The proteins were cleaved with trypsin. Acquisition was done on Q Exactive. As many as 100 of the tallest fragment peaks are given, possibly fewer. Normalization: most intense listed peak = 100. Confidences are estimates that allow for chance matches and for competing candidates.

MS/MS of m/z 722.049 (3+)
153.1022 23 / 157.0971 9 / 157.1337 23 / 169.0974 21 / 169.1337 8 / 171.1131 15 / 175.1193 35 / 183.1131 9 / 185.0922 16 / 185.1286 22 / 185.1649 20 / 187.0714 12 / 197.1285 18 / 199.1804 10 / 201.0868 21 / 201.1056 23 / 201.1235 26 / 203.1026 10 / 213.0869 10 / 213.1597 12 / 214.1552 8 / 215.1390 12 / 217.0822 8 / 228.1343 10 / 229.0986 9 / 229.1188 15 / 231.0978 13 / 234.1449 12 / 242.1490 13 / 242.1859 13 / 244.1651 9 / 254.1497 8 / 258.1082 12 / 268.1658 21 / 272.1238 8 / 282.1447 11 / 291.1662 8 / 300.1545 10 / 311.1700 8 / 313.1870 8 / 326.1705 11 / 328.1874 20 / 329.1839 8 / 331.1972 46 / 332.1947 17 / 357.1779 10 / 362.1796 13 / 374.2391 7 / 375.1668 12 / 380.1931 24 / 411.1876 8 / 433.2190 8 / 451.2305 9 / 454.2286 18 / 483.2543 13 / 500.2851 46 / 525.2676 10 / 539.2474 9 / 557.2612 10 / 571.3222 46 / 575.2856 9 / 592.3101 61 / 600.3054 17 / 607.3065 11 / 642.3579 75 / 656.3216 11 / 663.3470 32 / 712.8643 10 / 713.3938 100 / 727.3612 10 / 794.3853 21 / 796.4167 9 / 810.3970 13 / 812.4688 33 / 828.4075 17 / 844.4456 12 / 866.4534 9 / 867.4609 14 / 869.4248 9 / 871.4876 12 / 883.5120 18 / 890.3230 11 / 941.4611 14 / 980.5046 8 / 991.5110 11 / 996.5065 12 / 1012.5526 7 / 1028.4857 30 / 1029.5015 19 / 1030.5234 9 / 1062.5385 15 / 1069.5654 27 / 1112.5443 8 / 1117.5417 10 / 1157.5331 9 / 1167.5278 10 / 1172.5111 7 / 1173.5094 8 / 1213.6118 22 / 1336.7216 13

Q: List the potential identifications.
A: EVAEAGVATPAVGEAVAAAPVER
Estimated confidence: confident
Other contenders: none

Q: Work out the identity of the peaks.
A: 175.1193 = y_1 | 500.2851 = y_4 | 571.3222 = y_5 | 642.3579 = y_6 | 713.3938 = y_7 | 812.4688 = y_8 | 883.5120 = y_9 | 1012.5526 = y_10 | 1069.5654 = y_11 | 1336.7216 = y_14 | 229.1188 = b_2 | 300.1545 = b_3 | 557.2612 = b_6 | 656.3216 = b_7 | 727.3612 = b_8 | 828.4075 = b_9 | 996.5065 = b_11 | 483.2543 = y_4-NH3 | 282.1447 = b_3-H2O | 411.1876 = b_4-H2O | 539.2474 = b_6-H2O | 810.3970 = b_9-H2O | 201.1235 = a_2 | 228.1343 = int. AGV | 242.1490 = int. AVA | 258.1082 = int. EAG | 268.1658 = int. PAV | 272.1238 = int. AEA | 311.1700 = int. AAAP | 313.1870 = int. AVAA | 326.1705 = int. PVE | 329.1839 = int. GVAT | 357.1779 = int. EAGV | 454.2286 = int. PAVGE | 525.2676 = int. PAVGEA